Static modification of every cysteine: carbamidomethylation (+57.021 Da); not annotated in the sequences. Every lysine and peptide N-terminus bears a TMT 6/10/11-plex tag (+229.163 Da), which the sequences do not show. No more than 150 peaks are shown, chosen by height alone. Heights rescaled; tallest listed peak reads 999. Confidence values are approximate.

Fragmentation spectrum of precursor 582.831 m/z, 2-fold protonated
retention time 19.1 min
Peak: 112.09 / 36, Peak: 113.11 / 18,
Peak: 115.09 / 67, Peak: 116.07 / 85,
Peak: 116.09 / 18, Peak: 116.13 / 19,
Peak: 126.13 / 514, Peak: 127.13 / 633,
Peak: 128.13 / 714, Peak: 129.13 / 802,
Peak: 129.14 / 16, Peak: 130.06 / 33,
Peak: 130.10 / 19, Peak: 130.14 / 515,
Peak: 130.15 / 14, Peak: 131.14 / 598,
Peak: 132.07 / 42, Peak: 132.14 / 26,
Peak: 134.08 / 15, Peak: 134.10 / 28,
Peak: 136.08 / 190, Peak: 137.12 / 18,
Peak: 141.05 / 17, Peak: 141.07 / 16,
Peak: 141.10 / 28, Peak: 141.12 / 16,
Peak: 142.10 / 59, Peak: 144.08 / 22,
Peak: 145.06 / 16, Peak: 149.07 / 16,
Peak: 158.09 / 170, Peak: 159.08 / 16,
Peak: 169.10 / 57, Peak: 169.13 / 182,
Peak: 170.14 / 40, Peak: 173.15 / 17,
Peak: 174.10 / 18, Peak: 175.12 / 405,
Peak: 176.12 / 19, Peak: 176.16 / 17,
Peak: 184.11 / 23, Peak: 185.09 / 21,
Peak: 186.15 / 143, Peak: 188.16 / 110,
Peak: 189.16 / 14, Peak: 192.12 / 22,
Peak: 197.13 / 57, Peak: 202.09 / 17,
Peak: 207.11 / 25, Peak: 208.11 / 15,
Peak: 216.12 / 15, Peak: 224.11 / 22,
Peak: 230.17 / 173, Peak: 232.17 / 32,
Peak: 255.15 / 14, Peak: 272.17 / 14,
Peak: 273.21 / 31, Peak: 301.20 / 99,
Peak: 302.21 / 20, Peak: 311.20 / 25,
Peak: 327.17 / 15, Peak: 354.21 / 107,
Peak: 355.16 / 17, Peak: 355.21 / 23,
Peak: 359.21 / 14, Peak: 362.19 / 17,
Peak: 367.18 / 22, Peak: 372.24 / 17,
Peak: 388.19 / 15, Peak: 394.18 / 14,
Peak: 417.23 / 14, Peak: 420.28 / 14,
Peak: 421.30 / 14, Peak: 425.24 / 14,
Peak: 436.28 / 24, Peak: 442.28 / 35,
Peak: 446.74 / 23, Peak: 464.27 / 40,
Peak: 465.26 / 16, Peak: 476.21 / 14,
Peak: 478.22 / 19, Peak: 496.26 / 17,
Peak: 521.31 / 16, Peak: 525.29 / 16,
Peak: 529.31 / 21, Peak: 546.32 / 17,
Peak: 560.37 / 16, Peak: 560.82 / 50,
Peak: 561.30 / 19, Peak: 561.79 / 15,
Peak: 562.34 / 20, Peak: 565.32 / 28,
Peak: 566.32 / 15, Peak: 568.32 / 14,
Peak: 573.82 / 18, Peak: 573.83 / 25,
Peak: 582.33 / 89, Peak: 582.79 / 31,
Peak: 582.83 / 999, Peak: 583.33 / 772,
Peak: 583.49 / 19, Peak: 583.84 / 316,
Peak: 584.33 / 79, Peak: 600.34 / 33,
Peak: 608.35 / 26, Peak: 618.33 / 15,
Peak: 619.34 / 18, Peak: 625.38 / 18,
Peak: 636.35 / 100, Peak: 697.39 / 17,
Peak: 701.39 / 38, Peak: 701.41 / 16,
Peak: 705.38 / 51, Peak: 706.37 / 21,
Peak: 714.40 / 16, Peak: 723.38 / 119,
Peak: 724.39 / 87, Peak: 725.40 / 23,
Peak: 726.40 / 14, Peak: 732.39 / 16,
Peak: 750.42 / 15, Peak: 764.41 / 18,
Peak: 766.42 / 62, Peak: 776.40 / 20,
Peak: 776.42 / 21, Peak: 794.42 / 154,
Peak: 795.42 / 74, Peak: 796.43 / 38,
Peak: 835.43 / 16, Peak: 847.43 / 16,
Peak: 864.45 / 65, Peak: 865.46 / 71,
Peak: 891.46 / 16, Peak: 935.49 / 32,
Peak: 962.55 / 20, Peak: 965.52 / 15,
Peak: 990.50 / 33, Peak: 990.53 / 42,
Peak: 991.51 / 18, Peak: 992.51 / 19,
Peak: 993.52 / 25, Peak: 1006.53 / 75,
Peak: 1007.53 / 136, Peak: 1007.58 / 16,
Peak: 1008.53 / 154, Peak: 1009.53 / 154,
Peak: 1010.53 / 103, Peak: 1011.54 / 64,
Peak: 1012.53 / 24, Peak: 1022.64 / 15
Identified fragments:
175.12 → y1 +R
442.28 → y4 +APV
529.31 → y5 +S
600.34 → y6 +A
701.39 → y7 +T
864.45 → y8 +Y
301.20 → b1 +A
464.27 → b2 +Y
565.32 → b3 +T
636.35 → b4 +A
723.38 → b5 +S
794.42 → b6 +A
990.53 → b8 +PV
158.09 → y1-NH3
354.21 → y3-NH3
425.24 → y4-NH3
847.43 → y8-NH3
705.38 → b5-H2O
776.42 → b6-H2O
608.35 → a4
766.42 → a6
962.55 → a8
573.83 → p-H2O++
582.83 → p++
327.17 → ASAP internal
112.09 → immonium R-NH3
136.08 → immonium Y
230.17 → whole tag
126.13 → reporter ion
127.13 → reporter ion
128.13 → reporter ion
129.13 → reporter ion
129.14 → reporter ion
130.14 → reporter ion
131.14 → reporter ion
132.14 → reporter ion isotope
302.21 → b1 isotope
355.21 → y3-NH3 isotope
566.32 → b3 isotope
583.33 → p++ isotope
583.84 → p++ 2nd isotope
724.39 → b5 isotope
795.42 → b6 isotope
Proposed peptides:
1. AYTASAPVR, probability 99%
Share of listed intensity explained: 70% | Bond coverage: 7 of 8 | Neutral mass: 1163.647 Da | Order taken from the database: P7-V8

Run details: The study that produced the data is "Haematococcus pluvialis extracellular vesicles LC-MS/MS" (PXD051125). Experimental condition: organism: Haematococcus pluvialis; material: extracellular vesicles from culture medium; treatment: high light (350 µmol/m2/s) and sodium acetate (45 mM) stress; extract: exosome protein extraction kit, tryptic peptides; method: TMT labelling, HPLC fractionation, LC-MS/MS. The protease used was trypsin.